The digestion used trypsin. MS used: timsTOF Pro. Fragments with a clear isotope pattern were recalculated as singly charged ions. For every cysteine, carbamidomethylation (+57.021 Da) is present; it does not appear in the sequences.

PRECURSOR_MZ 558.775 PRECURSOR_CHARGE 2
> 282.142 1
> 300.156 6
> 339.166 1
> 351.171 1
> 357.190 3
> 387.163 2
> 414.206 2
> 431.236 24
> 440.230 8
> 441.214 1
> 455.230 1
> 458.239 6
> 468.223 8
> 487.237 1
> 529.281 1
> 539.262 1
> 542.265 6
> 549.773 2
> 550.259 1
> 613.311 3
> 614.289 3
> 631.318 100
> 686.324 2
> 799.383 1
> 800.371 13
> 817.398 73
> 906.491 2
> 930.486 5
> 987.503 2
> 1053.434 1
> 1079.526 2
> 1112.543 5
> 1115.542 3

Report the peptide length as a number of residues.
Its length is 10 residues.

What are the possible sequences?
EGLWAEGQAR [almost certain, 99%]

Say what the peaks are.
ion	m/z
y4+	431.236
y6+	631.318
y7+	817.398
y8+	930.486
y9+	987.503
b3+	300.156
y3-NH3+	357.190
y4-NH3+	414.206
y5-H2O+	542.265
y6-H2O+	613.311
y6-NH3+	614.289
y7-H2O+	799.383
y7-NH3+	800.371
b3-H2O+	282.142
b4-H2O+	468.223
b5-H2O+	539.262
prec-H2O++	549.773
prec-NH3++	550.259

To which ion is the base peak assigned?
The peak at m/z 631.318 is assigned to y6+, which represents the last 6 residues (AEGQAR), charge 1+.

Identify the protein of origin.
Synemin (SYNM, O15061), residues 50 to 59.